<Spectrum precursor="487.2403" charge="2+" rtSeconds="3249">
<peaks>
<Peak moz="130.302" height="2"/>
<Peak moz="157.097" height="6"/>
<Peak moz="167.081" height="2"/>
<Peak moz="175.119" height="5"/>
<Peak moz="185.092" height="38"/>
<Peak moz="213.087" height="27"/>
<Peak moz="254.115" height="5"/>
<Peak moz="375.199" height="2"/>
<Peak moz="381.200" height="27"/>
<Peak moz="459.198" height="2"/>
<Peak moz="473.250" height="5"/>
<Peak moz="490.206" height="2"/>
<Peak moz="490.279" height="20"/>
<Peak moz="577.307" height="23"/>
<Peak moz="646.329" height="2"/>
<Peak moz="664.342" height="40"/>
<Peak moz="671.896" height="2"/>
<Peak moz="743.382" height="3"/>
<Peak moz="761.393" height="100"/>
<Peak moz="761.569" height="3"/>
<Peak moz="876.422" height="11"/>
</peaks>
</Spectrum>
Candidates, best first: {"PDPSSPAFR": "99%"}
Calculated monoisotopic mass: 972.4665 Da; Share of listed intensity explained: 92%; Protein match: Thrombospondin-1 (THBS1, P07996); Protein positions: 52-60; Taxon: Homo sapiens; Stretches of unproven order: P6-F8
Fragment matches:
761.393  y7
664.342  y6
185.092  a2
213.087  b2
381.200  y7^2
577.307  y5
490.279  y4
876.422  y8
175.119  y1
473.250  y4-NH3
743.382  y7-H2O
646.329  y6-H2O

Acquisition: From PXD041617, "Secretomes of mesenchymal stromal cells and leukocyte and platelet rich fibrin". Species of origin: Homo sapiens. Enzymatic digestion was performed using trypsin. Setup: LTQ Orbitrap Elite, HCD.